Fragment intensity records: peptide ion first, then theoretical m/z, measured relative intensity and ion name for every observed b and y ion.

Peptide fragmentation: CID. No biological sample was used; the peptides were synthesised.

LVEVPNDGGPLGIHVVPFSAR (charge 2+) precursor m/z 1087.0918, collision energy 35
333.188  2 y3; 342.202  6 b3; 441.271  6 b4; 480.257  2 y4; 538.324  1 b5
541.809  3 y10²⁺; 577.309  98 y5; 646.877  1 y12²⁺; 652.366  2 b6; 675.388  2 y13²⁺
676.378  49 y6; 703.899  20 y14²⁺; 749.407  2 b15²⁺; 761.412  2 y15²⁺; 767.393  13 b7
775.446  17 y7; 824.415  1 b8; 866.960  100 y17²⁺; 881.436  2 b9; 912.505  47 y8
916.494  39 y18²⁺; 921.001  2 b18²⁺; 964.517  2 b19²⁺; 978.489  2 b10; 981.016  8 y19²⁺
1000.036  2 b20²⁺; 1025.589  10 y9; 1030.550  5 y20²⁺; 1082.611  3 y10; 1148.595  3 b12
1195.695  2 y11; 1261.679  9 b13; 1292.747  13 y12; 1349.769  5 y13; 1398.738  11 b14
1406.790  67 y14; 1497.806  27 b15; 1521.817  2 y15; 1596.874  59 b16; 1635.860  3 y16
1732.913  31 y17; 1840.996  2 b18; 1999.065  3 b20

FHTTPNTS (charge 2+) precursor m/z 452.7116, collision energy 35
207.098  6 y2; 285.135  3 b2; 386.182  8 b3; 400.190  100 b7²⁺; 418.193  13 y4
487.230  12 b4; 519.241  3 y5; 620.289  2 y6; 698.326  13 b6; 799.373  13 b7

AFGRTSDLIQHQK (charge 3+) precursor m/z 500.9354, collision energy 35
147.113  1 y1; 219.113  5 b2; 267.145  1 b5²⁺; 270.648  3 y4²⁺; 275.171  10 y2
276.134  3 b3; 327.190  12 y5²⁺; 368.175  4 b7²⁺; 383.732  52 y6²⁺; 412.230  25 y3
424.717  12 b8²⁺; 432.235  4 b4; 441.246  3 y7²⁺; 481.259  8 b9²⁺; 484.762  3 y8²⁺
533.283  1 b5; 535.285  1 y9²⁺; 540.289  49 y4; 545.288  4 b10²⁺; 613.817  29 b11²⁺
620.315  5 b6; 641.847  100 y11²⁺; 653.373  27 y5; 677.847  24 b12²⁺; 715.381  24 y12²⁺
735.342  46 b7; 766.457  4 y6; 848.426  46 b8; 881.484  1 y7; 961.510  7 b9
1089.569  7 b10

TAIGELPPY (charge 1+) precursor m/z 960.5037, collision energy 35
279.134  6 y2; 376.187  100 y3; 472.240  2 b5; 489.271  7 y4; 585.324  10 b6
675.335  2 y6; 682.377  8 b7; 779.430  6 b8; 788.419  5 y7

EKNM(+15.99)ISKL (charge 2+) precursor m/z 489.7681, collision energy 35
260.197  29 y2; 347.229  43 y3; 424.221  100 b7²⁺; 425.247  71 y7²⁺; 460.313  14 y4
721.391  57 y6; 847.434  14 b7